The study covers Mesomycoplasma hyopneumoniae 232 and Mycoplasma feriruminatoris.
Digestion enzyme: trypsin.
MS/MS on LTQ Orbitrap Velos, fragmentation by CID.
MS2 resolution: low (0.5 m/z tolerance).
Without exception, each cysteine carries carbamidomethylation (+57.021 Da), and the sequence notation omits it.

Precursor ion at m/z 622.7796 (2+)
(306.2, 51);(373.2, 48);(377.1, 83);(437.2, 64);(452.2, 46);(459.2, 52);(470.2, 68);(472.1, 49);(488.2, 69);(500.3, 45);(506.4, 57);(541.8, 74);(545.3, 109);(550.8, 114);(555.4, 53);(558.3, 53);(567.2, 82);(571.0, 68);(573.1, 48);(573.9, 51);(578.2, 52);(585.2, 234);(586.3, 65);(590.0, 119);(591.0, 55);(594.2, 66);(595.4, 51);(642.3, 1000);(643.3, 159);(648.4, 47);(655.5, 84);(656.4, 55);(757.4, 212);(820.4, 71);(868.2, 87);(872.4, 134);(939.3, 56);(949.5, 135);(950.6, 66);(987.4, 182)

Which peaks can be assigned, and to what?
306.2 → y2
373.2 → b4
377.1 → y3
470.2 → b5-H2O
488.2 → b5
545.3 → y5
550.8 → y10^2
585.2 → b6-H2O
586.3 → b6-H2O 13C
594.2 → y11^2
642.3 → y6
643.3 → y6 13C
757.4 → y7
868.2 → b9
872.4 → y8
939.3 → b10
987.4 → y9

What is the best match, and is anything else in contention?
GSIDDDPPAAMR 90%